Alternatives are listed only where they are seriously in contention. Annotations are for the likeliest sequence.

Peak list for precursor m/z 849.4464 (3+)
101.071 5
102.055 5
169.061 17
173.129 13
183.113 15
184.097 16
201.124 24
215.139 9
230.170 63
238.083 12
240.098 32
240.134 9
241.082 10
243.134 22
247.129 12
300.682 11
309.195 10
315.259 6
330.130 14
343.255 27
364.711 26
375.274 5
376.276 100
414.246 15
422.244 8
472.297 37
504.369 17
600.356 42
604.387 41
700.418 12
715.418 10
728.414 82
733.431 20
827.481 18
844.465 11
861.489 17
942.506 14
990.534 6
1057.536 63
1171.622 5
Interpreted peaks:
y1	376.276
y2	604.387
y3	733.431
y4	861.489
y5	990.534
b1	343.255
b2	472.297
b3	600.356
b4	728.414
b5	827.481
b6	942.506
b7	1057.536
y3-H2O	715.418
y4-NH3	844.465
y4-H2O++	422.244
a1	315.259
a4	700.418
internal-SL-CO	173.129
internal-SL-H2O	183.113
internal-SL	201.124
internal-LE-CO	215.139
internal-LE	243.134
internal-VDD	330.130
imm Q	101.071
imm E	102.055
whole tag	230.170
Match: (tmt)-LEQQVDDLEGSLEQEK(succ)K(tmt)
Reliability: 0.90
PTMs: a TMT 6/10/11-plex tag on the N-terminus, succinylation on K16 and a TMT 6/10/11-plex tag on K17; Monoisotopic mass: 2545.3165 Da; Bond coverage: 12 of 16; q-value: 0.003

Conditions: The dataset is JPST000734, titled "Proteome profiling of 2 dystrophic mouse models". Biological source: Mus musculus. Sample details: strain: C57BL/6 background; material: tibialis anterior muscle; health: mixed: healthy and Duchenne muscular dystrophy models; time: 16 weeks of age; multiplexed genotypes: wild type, mdx, mdx52 (3 mice each); fraction: IEF fraction 04. Digestion enzyme: trypsin. Fragmentation: HCD; instrument: Q Exactive.